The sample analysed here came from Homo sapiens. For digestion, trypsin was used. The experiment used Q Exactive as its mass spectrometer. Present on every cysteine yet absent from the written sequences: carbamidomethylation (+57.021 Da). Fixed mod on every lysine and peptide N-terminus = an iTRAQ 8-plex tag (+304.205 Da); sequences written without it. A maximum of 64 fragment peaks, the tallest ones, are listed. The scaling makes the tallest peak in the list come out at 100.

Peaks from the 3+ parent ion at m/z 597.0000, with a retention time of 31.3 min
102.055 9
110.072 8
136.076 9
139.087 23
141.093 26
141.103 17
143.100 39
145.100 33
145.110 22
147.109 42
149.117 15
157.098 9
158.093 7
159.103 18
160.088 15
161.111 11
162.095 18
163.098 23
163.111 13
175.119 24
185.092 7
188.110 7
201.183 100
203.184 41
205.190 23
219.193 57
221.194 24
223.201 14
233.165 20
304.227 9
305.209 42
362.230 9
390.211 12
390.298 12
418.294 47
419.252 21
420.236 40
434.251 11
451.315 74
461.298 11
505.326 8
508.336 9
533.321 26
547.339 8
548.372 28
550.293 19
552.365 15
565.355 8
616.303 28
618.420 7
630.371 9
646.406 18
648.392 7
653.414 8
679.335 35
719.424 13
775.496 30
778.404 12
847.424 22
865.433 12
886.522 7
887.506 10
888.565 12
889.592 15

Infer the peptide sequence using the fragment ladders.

The 3+ precursor ion, m/z 597.0000, has neutral mass 1787.978 Da.

Beginning at water plus a proton (19.018), read the y ions from the C-terminus:
y1 451.315: +432.297 = K(+304.21)
y2 552.365: +101.050 = T
y3 653.414: +101.049 = T
What is left from the last y ion to MH+: 1135.57 = a stretch of undetermined residues

b-ion series, N-terminus onward, starting at 1.007 (a proton):
b1 419.252: +418.245 = N with the terminal +304.21
b2 550.293: +131.041 = M
b3 679.335: +129.042 = E
b4 778.404: +99.069 = V
b5 865.433: +87.029 = S

The complement of y 653.414 lies 271.15 from b 865.433: possibly D + R

Together the steps give NMEVS<gap 271.15>TTK, with each open stretch written as its mass.

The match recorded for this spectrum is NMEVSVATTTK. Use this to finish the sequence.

271.15: VAT, 271.153 by calculation
Peptide mass: 1787.991 Da (calculated).

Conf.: 0.99
Peak annotations: E immonium = 102.06, cleaved tag = 305.21, b1 = 419.25, y1 = 451.32, b2 = 550.29, y2 = 552.37, y3 = 653.41, b3 = 679.34, b4 = 778.40, b5-H2O = 847.42, b5 = 865.43